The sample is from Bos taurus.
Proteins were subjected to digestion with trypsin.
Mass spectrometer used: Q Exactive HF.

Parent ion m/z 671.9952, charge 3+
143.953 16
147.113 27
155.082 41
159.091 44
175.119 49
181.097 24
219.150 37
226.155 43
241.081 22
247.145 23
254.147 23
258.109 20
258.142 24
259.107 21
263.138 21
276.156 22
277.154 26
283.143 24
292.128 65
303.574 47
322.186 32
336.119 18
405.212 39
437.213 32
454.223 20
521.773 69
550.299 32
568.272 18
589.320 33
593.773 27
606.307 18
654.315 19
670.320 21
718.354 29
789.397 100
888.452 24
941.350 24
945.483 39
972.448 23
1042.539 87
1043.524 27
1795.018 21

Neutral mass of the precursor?
The calculation (m/z − 1.00728) × 3 returns 2012.964 Da.

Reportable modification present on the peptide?
No, nothing to report.

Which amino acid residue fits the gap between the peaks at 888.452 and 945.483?
The distance between the peaks is 57.031, which fits the residue mass of glycine (G), 57.021.

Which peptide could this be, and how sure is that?
YQLYFQEPGVAEAELEK
Certainty: 0.99

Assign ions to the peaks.
147.11 y1; 276.16 y2; 589.32 y5; 718.35 y6; 789.40 y7; 888.45 y8; 945.48 y9; 1042.54 y10; 521.77 y10(2+); 292.13 b2; 405.21 b3; 568.27 b4; 972.45 b7; 258.14 y2-H2O; 155.08 internal PG; 254.15 internal PGV; 258.11 internal QE; 277.15 internal LY